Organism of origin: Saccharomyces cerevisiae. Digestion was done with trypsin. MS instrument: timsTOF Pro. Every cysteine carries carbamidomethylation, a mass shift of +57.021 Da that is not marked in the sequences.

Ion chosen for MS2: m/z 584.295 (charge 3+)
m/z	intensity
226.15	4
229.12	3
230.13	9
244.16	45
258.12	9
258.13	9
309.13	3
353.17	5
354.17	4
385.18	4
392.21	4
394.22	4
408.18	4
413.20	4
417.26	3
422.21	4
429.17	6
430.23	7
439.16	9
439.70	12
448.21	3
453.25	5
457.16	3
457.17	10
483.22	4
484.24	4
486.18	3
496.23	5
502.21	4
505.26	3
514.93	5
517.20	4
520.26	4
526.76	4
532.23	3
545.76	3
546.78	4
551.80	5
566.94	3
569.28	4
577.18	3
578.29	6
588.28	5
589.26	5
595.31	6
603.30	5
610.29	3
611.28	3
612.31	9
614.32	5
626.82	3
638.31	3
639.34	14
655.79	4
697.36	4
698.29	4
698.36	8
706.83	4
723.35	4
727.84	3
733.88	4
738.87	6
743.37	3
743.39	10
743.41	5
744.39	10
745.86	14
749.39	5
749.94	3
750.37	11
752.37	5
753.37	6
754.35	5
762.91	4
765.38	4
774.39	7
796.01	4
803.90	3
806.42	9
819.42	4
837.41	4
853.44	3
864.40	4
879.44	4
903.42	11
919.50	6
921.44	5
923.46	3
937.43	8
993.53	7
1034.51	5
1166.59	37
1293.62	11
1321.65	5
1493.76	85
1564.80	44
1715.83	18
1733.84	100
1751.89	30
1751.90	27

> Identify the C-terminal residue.
The residue is lysine (K).

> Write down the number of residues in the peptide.
Length: 16 residues.

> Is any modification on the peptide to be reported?
Nope.

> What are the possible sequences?
WATDIGNHLGEVVDPK (prob. 99%)

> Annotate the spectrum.
a2	230.13
y2	244.16
b2	258.13
int(GNH)	309.13
int(IGNH)	422.21
b8-17^2+	439.70
b8^2+	448.21
b9-17^2+	496.23
p-18^3+	578.29
b11-17^2+	589.26
b12-18^2+	638.31
y12^2+	639.34
y14-17^2+	738.87
y7	743.39
b14-17^2+	745.86
b14^2+	754.35
y15-17^2+	774.39
y9	993.53
b12	1293.62
y14	1493.76
y15	1564.80

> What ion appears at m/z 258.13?
m/z: 258.13 | Ion: b2 | Description: the first 2 residues (WA), charge 1+

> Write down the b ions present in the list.
b2, b8, b12 and b14.

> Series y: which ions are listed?
y2, y7, y9, y12, y14 and y15.

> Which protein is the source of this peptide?
Periplasmic acid trehalase ATH1 (ATH1, P48016), residues 665 to 680.